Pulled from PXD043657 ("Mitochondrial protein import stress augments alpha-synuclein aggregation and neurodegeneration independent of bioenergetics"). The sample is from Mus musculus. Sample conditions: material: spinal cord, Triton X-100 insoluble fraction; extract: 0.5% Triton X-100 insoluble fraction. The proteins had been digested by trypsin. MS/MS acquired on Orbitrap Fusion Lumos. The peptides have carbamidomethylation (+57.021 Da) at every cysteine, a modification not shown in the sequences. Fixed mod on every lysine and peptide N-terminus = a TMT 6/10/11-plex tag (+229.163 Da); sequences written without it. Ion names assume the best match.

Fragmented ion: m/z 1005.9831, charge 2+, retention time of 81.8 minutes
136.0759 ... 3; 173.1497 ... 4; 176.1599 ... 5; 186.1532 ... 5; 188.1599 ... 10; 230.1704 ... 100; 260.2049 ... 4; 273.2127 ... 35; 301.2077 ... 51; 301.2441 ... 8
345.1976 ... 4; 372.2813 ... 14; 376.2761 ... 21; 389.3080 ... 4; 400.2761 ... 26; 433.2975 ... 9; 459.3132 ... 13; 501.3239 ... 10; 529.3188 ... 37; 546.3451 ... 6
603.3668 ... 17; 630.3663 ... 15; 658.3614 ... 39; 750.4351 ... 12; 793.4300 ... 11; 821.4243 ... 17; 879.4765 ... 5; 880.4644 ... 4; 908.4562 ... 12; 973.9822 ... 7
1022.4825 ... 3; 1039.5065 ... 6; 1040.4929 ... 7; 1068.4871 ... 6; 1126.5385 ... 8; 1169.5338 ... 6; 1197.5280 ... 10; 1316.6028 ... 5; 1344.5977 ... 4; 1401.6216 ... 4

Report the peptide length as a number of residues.
The peptide is 13 residues long.

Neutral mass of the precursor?
In daltons, 2009.952, from (m/z − 1.00728) × 2.

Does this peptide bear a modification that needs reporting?
Yes: oxidation on M12.

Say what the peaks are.
376.2761	y1 +K
301.2077	b1 +A
400.2761	b2 +V
529.3188	b3 +E
658.3614	b4 +E
821.4243	b5 +Y
908.4562	b6 +S
1068.4871	b7 +C
1197.5280	b8 +E
1344.5977	b9 +F
1401.6216	b10 +G
459.3132	y2-CH4SO
546.3451	y3-CH4SO
603.3668	y4-CH4SO
750.4351	y5-CH4SO
879.4765	y6-CH4SO
1039.5065	y7-CH4SO
1126.5385	y8-CH4SO
273.2127	a1
372.2813	a2
501.3239	a3
630.3663	a4
793.4300	a5
880.4644	a6
1040.4929	a7
1169.5338	a8
1316.6028	a9
973.9822	parent-CH4SO++
136.0759	imm(Y)
230.1704	intact tag

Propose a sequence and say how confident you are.
AVEEYSCEFGSM[Oxidation]K
Certainty: 99%

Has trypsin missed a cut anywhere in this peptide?
No missed sites.

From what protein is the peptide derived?
Solute carrier family 25 member 3 (Slc25a3, Q8VEM8), residues 46 to 58.

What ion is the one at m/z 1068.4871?
For m/z 1068.4871, the assignment is b7: the first 7 residues (AVEEYSC), charge 1+.